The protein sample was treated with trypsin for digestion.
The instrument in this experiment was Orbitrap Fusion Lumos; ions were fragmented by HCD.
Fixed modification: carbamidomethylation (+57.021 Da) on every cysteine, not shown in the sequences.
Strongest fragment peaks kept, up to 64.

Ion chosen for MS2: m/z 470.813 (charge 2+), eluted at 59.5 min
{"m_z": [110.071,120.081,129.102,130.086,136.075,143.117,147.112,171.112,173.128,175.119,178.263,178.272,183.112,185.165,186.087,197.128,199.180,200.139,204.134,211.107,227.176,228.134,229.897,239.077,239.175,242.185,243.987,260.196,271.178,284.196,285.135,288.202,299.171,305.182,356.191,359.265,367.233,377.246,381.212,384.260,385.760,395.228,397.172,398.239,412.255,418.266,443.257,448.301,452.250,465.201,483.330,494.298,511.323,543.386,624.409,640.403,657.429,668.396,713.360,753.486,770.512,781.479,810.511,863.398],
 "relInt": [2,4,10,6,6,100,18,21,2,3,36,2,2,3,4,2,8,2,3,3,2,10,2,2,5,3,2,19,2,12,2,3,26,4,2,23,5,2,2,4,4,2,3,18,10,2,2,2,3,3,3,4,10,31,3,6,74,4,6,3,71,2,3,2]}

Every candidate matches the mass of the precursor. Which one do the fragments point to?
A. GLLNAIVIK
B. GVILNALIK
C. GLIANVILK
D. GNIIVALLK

Select A (GLLNAIVIK). Matched b and y ions by option: 10 for A, 2 for B, 7 for C and 4 for D.

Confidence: secure, 99%
Fragment annotation: {"129.102": "y1-H2O", "130.086": "y1-NH3", "143.117": "a2", "147.112": "y1", "171.112": "b2", "186.087": "internal-NA", "199.180": "internal-LL-CO", "200.139": "internal-LN-CO", "227.176": "internal-LL", "228.134": "internal-LN", "242.185": "y2-H2O", "260.196": "y2", "284.196": "b3", "299.171": "internal-LNA", "359.265": "y3", "377.246": "y7-NH3^2", "381.212": "b4-NH3", "385.760": "y7^2", "398.239": "b4", "412.255": "internal-LLNA", "452.250": "b5-NH3", "543.386": "y5", "640.403": "y6-NH3", "657.429": "y6", "753.486": "y7-NH3", "770.512": "y7"}